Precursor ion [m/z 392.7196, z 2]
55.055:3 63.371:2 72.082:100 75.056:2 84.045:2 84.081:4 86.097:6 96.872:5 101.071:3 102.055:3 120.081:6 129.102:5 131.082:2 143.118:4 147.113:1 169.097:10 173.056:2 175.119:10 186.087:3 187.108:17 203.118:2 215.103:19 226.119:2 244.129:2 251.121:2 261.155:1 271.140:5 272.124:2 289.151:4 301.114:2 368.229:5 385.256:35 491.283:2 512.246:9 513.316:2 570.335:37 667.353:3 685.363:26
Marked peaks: y1 (175.119) | y3 (385.256) | y4 (513.316) | y5 (570.335) | y6 (685.363) | b2 (215.103) | b3 (272.124) | y3-NH3 (368.229) | y6-H2O (667.353) | a2 (187.108) | a3 (244.129) | int(DG) (173.056) | int(GQ) (186.087) | int(QP) (226.119) | int(DGQ) (301.114) | immonium V (72.082) | immonium Q-NH3 (84.045) | immonium L/I (86.097) | immonium Q (101.071)
Top hit: VDGQPLR (99%)
Modifications: none
Formula: C33H57N11O11
Calculated monoisotopic mass: 783.4239 Da
Bond coverage: 5 of 6
Stretches of unproven order: P5-L6

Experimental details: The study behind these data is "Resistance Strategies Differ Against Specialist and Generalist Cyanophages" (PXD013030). Protein cleavage by trypsin. Which instrument and fragmentation? Q Exactive and HCD.